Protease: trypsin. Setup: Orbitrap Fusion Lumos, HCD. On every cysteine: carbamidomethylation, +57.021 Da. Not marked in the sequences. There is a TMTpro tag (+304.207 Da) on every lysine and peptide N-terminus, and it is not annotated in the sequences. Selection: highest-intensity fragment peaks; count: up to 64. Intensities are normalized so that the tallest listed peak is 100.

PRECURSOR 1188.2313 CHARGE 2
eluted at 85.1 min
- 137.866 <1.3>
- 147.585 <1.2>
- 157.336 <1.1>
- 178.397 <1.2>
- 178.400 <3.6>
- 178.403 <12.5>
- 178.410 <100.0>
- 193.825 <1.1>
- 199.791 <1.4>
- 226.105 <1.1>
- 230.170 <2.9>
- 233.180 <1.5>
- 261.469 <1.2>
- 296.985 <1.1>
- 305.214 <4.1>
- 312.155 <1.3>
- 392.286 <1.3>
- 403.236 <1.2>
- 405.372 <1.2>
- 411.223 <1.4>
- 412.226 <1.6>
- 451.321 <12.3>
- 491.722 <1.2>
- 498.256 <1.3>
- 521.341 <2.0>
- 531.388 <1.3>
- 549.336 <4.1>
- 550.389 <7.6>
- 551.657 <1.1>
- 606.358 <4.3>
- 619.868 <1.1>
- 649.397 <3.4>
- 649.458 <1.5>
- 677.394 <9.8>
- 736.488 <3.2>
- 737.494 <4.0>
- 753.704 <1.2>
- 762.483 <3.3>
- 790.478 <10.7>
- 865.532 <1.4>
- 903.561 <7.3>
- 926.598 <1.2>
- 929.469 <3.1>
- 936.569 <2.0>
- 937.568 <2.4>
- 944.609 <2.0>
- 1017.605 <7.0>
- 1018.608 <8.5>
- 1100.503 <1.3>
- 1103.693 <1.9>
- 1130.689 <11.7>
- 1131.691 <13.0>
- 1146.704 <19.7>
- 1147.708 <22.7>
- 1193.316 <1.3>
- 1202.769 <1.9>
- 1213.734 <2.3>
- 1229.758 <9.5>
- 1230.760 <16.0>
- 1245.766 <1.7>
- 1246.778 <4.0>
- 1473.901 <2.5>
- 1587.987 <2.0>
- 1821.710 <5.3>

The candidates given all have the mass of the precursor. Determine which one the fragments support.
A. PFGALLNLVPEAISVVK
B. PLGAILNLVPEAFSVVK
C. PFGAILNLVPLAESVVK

Choice C, PFGAILNLVPLAESVVK. The number of matched b and y ions is 14 for A, 4 for B and 16 for C.

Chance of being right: 99%
Fragment annotation:
* 305.214 = intact tag
* 411.223 = internal-PLAE
* 451.321 = y1
* 498.256 = internal-PLAES
* 521.341 = a2
* 549.336 = b2
* 550.389 = y2
* 606.358 = b3
* 649.397 = a4
* 649.458 = y3
* 677.394 = b4
* 736.488 = y4
* 762.483 = a5
* 790.478 = b5
* 865.532 = y5
* 903.561 = b6
* 936.569 = y6
* 1017.605 = b7
* 1018.608 = b7 13C
* 1130.689 = b8
* 1131.691 = b8 13C
* 1146.704 = y8
* 1147.708 = y8 13C
* 1229.758 = b9
* 1245.766 = y9